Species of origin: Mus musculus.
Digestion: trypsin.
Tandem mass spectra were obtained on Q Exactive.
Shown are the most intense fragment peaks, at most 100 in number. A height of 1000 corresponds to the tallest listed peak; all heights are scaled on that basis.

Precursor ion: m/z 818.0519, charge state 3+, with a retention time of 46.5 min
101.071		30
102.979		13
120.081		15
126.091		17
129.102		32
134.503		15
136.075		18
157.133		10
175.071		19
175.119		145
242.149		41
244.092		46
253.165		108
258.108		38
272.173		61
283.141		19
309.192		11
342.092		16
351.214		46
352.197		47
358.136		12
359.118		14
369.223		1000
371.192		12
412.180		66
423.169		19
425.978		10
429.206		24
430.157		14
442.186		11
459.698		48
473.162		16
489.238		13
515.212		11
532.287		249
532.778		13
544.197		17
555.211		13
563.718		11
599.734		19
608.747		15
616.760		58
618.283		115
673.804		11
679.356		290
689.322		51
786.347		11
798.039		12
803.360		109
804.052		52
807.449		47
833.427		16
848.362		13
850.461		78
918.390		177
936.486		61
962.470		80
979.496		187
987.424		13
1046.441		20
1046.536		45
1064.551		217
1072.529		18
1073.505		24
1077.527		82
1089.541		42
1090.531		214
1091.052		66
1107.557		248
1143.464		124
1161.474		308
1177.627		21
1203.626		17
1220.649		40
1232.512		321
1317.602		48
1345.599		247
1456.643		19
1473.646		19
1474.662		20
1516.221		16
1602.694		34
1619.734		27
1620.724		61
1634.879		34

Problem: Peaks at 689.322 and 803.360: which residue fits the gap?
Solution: gap=114.038; residue=asparagine (N); residue mass=114.043

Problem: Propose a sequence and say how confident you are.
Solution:
- SSSRAEANDQDAIQEK(+43.01)FYPPR | 0.90

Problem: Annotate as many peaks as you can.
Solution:
175.119,y1
272.173,y2
369.223,y3
532.287,y4
679.356,y5
850.461,y6
979.496,y7
1107.557,y8
1220.649,y9
175.071,b2
489.238,b5
618.283,b6
689.322,b7
803.360,b8
918.390,b9
459.698,b9²⁺
1046.441,b10
1161.474,b11
1232.512,b12
616.760,b12²⁺
1345.599,b13
1473.646,b14
1602.694,b15
351.214,y3-H2O
352.197,y3-NH3
833.427,y6-NH3
962.470,y7-NH3
1089.541,y8-H2O
1090.531,y8-NH3
244.092,b3-H2O
515.212,b10-NH3²⁺
1143.464,b11-H2O
1317.602,a13
242.149,int. IQ
258.108,int. QE
358.136,int. NDQ
359.118,int. DQD
371.192,int. IQE
429.206,int. QEK(+43.01)
430.157,int. EAND
473.162,int. NDQD
101.071,Imm-Q
120.081,Imm-F
136.075,Imm-Y
1474.662,b14 M+1

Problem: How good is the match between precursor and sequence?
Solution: The theoretical value, m/z 818.0544, yields a relative error of -3.1 ppm.

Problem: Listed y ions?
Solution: y1, y2, y3, y4, y5, y6, y7, y8 and y9.

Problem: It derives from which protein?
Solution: Myotilin (Myot, Q9JIF9), residues 229 to 249.